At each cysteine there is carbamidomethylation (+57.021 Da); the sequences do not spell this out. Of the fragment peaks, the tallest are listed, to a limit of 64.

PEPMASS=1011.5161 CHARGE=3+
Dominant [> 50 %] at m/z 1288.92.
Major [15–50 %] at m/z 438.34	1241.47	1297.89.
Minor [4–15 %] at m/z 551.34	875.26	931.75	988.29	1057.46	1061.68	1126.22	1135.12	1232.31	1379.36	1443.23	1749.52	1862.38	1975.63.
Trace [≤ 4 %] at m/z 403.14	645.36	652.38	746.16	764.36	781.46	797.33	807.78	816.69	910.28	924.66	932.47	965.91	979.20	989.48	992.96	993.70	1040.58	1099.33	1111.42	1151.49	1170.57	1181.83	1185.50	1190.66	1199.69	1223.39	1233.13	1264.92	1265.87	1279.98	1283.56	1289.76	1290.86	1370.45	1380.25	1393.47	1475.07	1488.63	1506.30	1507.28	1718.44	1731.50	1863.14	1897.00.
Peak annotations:
1288.92  b23-H2O++
1297.89  b23++
438.34  y3
1241.47  b22++
1379.36  b24++
1232.31  b22-H2O++
1057.46  y8
988.29  b18++
931.75  b17++
551.34  y4
1443.23  y25-H2O++
1135.12  y20++
875.26  b16++
1126.22  y20-H2O++
652.38  y5
910.28  y7
781.46  y6
1265.87  y22++
1185.50  y21++
1283.56  y10
1170.57  y9
Assignment: ELLFCTPGALQYLSGVILFEETLYQK
Confidence: 99%
Alternatives: n/a
Modifications: only the fixed ones; Theoretical neutral mass: 3031.5616 Da; Explained intensity: 76%; Bonds covered: 12 of 25; Protein match: Fructose-bisphosphate aldolase 1, cytoplasmic (FBA1, P17784); Protein's organism: Oryza sativa; Stretches of unproven order: E1-F4, P7-V16, Q25-K26

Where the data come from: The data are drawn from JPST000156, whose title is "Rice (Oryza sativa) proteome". The sample was obtained from Oryza sativa. Experimental condition: material: undifferentiated cultured cells; extract: tryptic digest; fraction: IEF fraction 1. Proteins were subjected to digestion with trypsin. Recorded on LTQ Orbitrap. Fragments were measured at unit resolution, so match them within 0.5 m/z.